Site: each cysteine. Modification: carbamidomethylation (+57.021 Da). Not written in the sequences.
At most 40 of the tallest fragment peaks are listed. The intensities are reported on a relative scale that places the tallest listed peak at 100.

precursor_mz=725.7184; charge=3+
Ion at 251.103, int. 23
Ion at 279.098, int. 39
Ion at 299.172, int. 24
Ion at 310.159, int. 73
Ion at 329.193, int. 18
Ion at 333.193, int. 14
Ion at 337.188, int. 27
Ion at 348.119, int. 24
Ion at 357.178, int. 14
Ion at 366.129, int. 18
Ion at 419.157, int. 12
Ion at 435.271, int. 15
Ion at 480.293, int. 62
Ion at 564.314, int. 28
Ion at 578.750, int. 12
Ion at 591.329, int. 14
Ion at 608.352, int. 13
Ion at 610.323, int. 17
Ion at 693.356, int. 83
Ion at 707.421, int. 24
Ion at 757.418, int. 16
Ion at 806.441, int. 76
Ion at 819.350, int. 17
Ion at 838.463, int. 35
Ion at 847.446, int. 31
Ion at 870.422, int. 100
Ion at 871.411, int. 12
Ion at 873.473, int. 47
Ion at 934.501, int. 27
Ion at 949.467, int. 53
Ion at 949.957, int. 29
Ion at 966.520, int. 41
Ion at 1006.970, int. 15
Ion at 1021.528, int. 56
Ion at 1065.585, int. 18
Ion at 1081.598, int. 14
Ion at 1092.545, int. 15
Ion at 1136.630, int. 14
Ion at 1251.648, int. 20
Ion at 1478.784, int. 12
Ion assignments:
| m/z | ion |
|---|---|
| 480.293 | y4 |
| 608.352 | y5 +Q |
| 707.421 | y6 +V |
| 838.463 | y7 +M |
| 966.520 | y8 +Q |
| 1065.585 | y9 +V |
| 1136.630 | y10 +A |
| 1251.648 | y11 +D |
| 1478.784 | y13 +NL |
| 873.473 | y16²⁺ +PAV |
| 299.172 | b3 +QLG |
| 591.329 | y5-NH3 |
| 1092.545 | b11-H2O |
| 610.323 | internal-PAVNLD |
Assignment: QLGMPAVNLDAVQMVQPHVK (very strong)
Formula: C95H159N27O27S2; Theoretical neutral mass: 2174.1340 Da; Error: -0.3 ppm; Explained intensity: 30%; Bond coverage: 11 of 19; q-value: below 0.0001; Order taken from the database: Q1-G3, P5-V7, N8-L9, P17-K20

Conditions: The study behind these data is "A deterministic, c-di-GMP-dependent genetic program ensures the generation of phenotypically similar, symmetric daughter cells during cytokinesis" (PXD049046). In terms of species, the sample is from Myxococcus xanthus. Digestion was done with trypsin. Measured on Orbitrap Exploris 480 (HCD).